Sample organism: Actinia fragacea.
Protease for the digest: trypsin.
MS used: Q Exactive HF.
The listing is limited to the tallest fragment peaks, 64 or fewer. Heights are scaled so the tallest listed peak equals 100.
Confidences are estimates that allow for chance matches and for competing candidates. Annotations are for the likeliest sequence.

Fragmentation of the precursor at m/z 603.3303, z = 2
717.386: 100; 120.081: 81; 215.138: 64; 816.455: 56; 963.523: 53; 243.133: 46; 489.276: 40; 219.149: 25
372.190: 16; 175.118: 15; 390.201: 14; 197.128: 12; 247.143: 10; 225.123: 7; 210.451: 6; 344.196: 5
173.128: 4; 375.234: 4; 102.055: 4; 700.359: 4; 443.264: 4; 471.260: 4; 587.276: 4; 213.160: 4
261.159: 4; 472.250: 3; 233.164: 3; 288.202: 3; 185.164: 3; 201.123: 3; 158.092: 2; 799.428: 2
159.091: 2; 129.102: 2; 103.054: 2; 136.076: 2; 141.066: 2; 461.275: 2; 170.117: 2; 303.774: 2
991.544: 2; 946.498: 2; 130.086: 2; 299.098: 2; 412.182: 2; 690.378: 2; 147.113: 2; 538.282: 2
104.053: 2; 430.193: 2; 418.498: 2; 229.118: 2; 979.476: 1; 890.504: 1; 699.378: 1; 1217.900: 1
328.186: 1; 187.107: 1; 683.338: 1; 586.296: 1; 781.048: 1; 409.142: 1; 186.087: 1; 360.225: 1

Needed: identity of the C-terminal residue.
R, that is, arginine.

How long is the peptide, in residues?
Residue count: 10.

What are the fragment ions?
102.055: a1, 120.081: immonium F, 158.092: y1-NH3, 173.128: SL-CO internal, 175.118: y1, 185.164: VL-CO internal, 201.123: SL internal, 213.160: VL internal, 215.138: a2, 219.149: FV-CO internal, 225.123: b2-H2O, 229.118: LD internal, 233.164: LF-CO internal, 243.133: b2, 247.143: FV internal, 261.159: LF internal, 288.202: y2, 328.186: VLD internal, 360.225: LFV internal, 372.190: b3-H2O, 375.234: y3, 390.201: b3, 430.193: LDNS internal, 471.260: b4-H2O, 472.250: y4-NH3, 586.296: y5-H2O, 587.276: y5-NH3, 700.359: y6-NH3, 717.386: b6, 799.428: y7-NH3, 816.455: y7, 946.498: y8-NH3, 963.523: y8

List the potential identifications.
ELFVLDNSLR
Assignment confidence: 0.99

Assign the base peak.
It is b6 at m/z 717.386: the first 6 residues (ELFVLD), charge 1+.